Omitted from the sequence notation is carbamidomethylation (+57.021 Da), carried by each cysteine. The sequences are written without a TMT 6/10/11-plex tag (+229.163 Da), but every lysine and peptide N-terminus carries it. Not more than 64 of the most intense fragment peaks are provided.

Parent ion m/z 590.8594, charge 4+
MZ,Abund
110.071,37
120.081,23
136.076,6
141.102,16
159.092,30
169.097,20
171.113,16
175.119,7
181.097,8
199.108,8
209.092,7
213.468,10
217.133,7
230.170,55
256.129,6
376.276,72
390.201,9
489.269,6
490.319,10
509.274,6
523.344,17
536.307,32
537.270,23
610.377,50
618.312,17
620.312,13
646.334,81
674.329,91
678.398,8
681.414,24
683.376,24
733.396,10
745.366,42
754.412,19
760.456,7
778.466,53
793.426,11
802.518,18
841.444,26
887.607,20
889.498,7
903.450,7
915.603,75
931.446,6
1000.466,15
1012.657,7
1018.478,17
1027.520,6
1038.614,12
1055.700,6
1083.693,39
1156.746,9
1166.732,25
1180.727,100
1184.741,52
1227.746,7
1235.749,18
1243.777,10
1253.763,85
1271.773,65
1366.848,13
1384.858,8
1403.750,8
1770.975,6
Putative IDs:
* KQSLPATSIPTPASFK [firm]
Chemical formula: C100[13C]12H185N22[15N]3O29 | Theoretical neutral mass: 2359.4084 Da | Error: +0.1 ppm | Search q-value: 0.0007 | Protein match: E3 SUMO-protein ligase RanBP2 (RANBP2, P49792) | Location: 1507-1522 | Neutral mass: 2359.408 Da | Order not shown by the fragments: K1-S3, P10-T11
Ion assignments: 376.276 = y1; 523.344 = y2; 610.377 = y3; 681.414 = y4; 778.466 = y5; 802.518 = b3; 915.603 = b4; 1012.657 = b5; 1083.693 = b6; 1184.741 = b7; 1271.773 = b8; 1384.858 = b9; 760.456 = y5-H2O; 1166.732 = b7-H2O; 1253.763 = b8-H2O; 1366.848 = b9-H2O; 887.607 = a4; 1055.700 = a6; 1156.746 = a7; 1243.777 = a8; 141.102 = int(PA-CO); 169.097 = int(PA); 171.113 = int(PT-CO); 181.097 = int(PT-H2O); 199.108 = int(PT); 256.129 = int(PAS); 120.081 = imm(F); 230.170 = whole tag

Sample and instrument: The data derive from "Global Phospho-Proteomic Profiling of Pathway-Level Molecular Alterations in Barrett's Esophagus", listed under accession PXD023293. The specimen is from Homo sapiens. Conditions of this sample: material: esophageal biopsy; multiplexed: Barrett's esophagus, paired adjacent normal and non-Barrett's control biopsies. Protease for the digest: trypsin. The mass spectrometer used for acquisition was Q Exactive HF-X. Processing: isotope clusters collapsed and converted to charge 1; other peaks left as measured.